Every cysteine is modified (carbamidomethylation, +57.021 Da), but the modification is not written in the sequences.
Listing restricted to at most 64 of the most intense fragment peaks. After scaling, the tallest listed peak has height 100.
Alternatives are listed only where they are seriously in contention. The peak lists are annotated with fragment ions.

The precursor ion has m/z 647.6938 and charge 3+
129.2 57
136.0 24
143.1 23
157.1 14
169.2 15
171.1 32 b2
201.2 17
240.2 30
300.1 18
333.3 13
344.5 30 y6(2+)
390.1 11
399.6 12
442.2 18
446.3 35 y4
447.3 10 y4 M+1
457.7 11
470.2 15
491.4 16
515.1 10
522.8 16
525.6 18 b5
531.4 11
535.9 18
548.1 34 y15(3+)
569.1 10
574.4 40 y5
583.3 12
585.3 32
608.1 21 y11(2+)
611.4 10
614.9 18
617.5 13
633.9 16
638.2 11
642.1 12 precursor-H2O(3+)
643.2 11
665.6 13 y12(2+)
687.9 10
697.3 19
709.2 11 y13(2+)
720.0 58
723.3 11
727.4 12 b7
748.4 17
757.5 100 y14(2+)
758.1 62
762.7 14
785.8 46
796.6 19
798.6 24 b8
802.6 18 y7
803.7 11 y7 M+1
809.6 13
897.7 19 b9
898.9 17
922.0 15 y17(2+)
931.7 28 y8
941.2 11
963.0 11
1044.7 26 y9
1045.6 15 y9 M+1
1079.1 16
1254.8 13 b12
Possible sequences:
1. VAEKPSDAVIEDIKASLR, probability 99%
Calculated monoisotopic mass: 1940.0579 Da
Share of listed intensity explained: 40%
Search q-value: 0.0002
Source protein: ATP synthase subunit delta (atpH, A9W2R4)
Order not shown by the fragments: A15-R18

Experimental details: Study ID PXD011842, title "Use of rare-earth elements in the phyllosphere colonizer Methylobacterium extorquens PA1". Taxon: Methylorubrum extorquens PA1. Sample details: strain: PA1; material: bacterial cells. The peptides come from proteins digested with trypsin. Data were collected with HCD fragmentation on Orbitrap Fusion. The fragment scans are low resolution (about ±0.5 m/z).